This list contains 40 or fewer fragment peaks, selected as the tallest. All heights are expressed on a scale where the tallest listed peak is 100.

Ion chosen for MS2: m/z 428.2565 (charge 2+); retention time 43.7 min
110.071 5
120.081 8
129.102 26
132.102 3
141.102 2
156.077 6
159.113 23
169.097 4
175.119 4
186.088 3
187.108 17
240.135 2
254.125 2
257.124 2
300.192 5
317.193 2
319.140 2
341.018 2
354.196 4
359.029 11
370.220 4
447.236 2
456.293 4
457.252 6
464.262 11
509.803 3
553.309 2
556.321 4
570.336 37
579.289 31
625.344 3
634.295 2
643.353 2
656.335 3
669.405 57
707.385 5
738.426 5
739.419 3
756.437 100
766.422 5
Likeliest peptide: VSVNRPAL
Match confidence: high
Alternative assignments: none close
Modified residues: none; Formula: C37H66N12O11; Calculated monoisotopic mass: 854.4974 Da; Cleavages seen: 6 of 7; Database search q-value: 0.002; Protein: Cadherin-related family member 5 (CDHR5, Q9HBB8); Protein positions: 178-185; Protein's organism: Homo sapiens; Neutral mass: 854.498 Da
Ions assigned:
y1: 132.102
y3: 300.192
y4: 456.293
y5: 570.336
y6: 669.405
y7: 756.437
b2: 187.108
b5: 556.321
y5-17: 553.309
y7-18: 738.426
b2-18: 169.097
b7-17: 707.385
b7-17^2: 354.196
a2: 159.113
internal VNR: 370.220
internal SVNR: 457.252

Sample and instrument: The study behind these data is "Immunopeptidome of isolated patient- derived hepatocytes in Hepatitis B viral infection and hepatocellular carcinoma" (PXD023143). The specimen is from Homo sapiens. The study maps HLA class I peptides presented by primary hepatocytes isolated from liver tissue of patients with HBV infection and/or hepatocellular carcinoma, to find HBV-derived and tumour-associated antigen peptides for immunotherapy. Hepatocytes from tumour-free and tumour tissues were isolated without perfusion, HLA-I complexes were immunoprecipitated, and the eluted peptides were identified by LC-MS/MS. Sample details: extract: HLA-I bound peptides (immunoprecipitation). Prep note: protease digestion skipped. How were the spectra acquired? On Orbitrap Fusion Lumos, using HCD.